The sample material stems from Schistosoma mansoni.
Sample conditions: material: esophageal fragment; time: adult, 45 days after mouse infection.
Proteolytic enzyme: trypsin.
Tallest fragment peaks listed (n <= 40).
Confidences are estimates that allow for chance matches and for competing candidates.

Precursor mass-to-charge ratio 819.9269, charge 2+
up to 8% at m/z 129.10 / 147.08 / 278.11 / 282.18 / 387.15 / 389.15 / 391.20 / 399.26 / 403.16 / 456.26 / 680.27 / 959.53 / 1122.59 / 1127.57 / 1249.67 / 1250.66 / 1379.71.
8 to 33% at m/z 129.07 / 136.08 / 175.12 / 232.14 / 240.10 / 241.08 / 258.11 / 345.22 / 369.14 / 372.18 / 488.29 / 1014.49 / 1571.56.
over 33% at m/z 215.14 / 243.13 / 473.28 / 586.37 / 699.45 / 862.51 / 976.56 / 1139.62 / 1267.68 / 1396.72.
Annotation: 175.12 y1 +R | 232.14 y2 +G | 345.22 y3 +L | 473.28 y4 +Q | 586.37 y5 +L | 699.45 y6 +L | 862.51 y7 +Y | 976.56 y8 +N | 1139.62 y9 +Y | 1267.68 y10 +Q | 1396.72 y11 +E | 243.13 b2 +LE | 372.18 b3 +E | 456.26 y4-17 | 959.53 y8-17 | 1122.59 y9-17 | 1250.66 y10-17 | 215.14 a2 | 240.10 internal EQ-18 | 258.11 internal EQ | 278.11 internal YN | 369.14 internal EEQ-18 | 387.15 internal EEQ | 391.20 internal NYL | 136.08 Y immonium
Best match: LEEQYNYLLQLGR (firm, 99%)
Mods: none | Theoretical neutral mass: 1637.8413 Da | Intensity explained: 87% | Taxon: Schistosoma mansoni | Neutral mass: 1637.839 Da | Stretches of unproven order: L1-E2
Likely interfering peptide: ISVVILGPGDEAPIMK, 2+, precursor 819.97. Ions: 399.26 b4 | 488.29 y4 | 1014.49 y10 | 1127.57 y11